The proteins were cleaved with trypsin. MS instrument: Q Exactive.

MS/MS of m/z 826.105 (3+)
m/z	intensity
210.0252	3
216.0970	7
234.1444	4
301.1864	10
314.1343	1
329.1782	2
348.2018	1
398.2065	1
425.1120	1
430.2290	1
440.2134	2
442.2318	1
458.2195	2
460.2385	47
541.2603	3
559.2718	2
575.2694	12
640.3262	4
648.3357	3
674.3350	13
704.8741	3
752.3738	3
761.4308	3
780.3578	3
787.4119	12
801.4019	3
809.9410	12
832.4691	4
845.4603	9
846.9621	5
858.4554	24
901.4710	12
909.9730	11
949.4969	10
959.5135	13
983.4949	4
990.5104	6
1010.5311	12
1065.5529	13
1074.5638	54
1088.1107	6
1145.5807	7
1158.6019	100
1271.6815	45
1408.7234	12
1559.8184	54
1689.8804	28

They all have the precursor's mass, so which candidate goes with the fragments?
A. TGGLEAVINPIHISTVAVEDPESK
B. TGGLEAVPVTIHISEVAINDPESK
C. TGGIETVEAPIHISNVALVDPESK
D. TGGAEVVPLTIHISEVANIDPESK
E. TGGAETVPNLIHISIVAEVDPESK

The answer is TGGIETVEAPIHISNVALVDPESK, option C. A count of matched b and y ions gives 7 for A, 7 for B, 18 for C, 4 for D and 5 for E.

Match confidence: 99%
Annotation: 234.14 = y2 +SK, 460.24 = y4 +PE, 575.27 = y5 +D, 674.34 = y6 +V, 787.41 = y7 +L, 858.46 = y8 +A, 1158.60 = y11 +SNV, 1271.68 = y12 +I, 1408.72 = y13 +H, 704.87 = y13^2, 909.97 = y17^2, 959.51 = y18^2 +V, 1074.56 = y20^2 +ET, 216.10 = b3 +TGG, 329.18 = b4 +I, 458.22 = b5 +E, 559.27 = b6 +T, 1689.88 = b17, 442.23 = y4-H2O, 901.47 = y17-NH3^2, 1065.55 = y20-H2O^2, 440.21 = b5-H2O, 541.26 = b6-H2O, 640.33 = b7-H2O, 801.40 = b16-NH3^2, 301.19 = a4, 430.23 = a5, 314.13 = internal PES, 348.20 = internal PIH